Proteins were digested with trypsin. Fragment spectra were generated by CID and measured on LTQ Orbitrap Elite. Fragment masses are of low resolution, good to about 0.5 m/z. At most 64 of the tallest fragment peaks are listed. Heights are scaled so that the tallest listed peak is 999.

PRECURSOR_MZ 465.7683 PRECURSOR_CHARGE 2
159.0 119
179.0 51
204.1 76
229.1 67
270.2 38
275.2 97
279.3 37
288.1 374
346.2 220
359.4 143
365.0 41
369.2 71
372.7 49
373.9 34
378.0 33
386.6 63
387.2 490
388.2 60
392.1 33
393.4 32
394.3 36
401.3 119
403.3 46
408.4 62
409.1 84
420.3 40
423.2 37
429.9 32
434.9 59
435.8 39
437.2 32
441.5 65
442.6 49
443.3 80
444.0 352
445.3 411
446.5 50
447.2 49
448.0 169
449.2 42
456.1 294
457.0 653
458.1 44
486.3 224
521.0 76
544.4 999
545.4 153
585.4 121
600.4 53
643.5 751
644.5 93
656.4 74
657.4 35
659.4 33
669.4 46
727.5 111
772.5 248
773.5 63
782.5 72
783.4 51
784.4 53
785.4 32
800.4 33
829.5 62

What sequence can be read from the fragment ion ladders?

The uncharged mass of the precursor at m/z 465.7683 (2+) is 929.522 Da.

The y ions, taken from the C-terminus, build up from water plus a proton (19.018):
y2 204.1: +185.1 = a gap, perhaps A + N, or G + K/Q
y3 275.2: +71.1 = A
y4 346.2: +71.0 = A
y5 445.3: +99.1 = V
y6 544.4: +99.1 = V
y7 643.5: +99.1 = V
y8 772.5: +129.0 = E
y9 829.5: +57.0 = G
Interval from the last y ion to the full peptide (MH+): 101.0 = T

b series, reading in from the N-terminus, initial value a proton (1.007):
b2 159.0: +158.0 = a gap, perhaps A + S, or G + T
b3 288.1: +129.1 = E
b4 387.2: +99.1 = V
b5 486.3: +99.1 = V
b6 585.4: +99.1 = V
b7 656.4: +71.0 = A
b8 727.5: +71.1 = A
b9 784.4: +56.9 = G
Taking water and the last b ion from MH+ leaves 128.1 = K/Q

The match is the peptide TGEVVVAAGK. Its calculated mass is 929.518 Da. The ladders do not distinguish K from Q.

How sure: firm
Marked peaks: [(204.1, "y2"), (275.2, "y3"), (346.2, "y4"), (445.3, "y5"), (544.4, "y6"), (643.5, "y7"), (772.5, "y8"), (829.5, "y9"), (159.0, "b2"), (288.1, "b3"), (387.2, "b4"), (486.3, "b5"), (585.4, "b6"), (656.4, "b7"), (727.5, "b8"), (784.4, "b9"), (270.2, "b3-H2O"), (369.2, "b4-H2O"), (457.0, "p-H2O++"), (388.2, "b4 isotope"), (446.5, "y5 isotope"), (545.4, "y6 isotope"), (644.5, "y7 isotope"), (657.4, "b7 isotope"), (773.5, "y8 isotope"), (785.4, "b9 isotope")]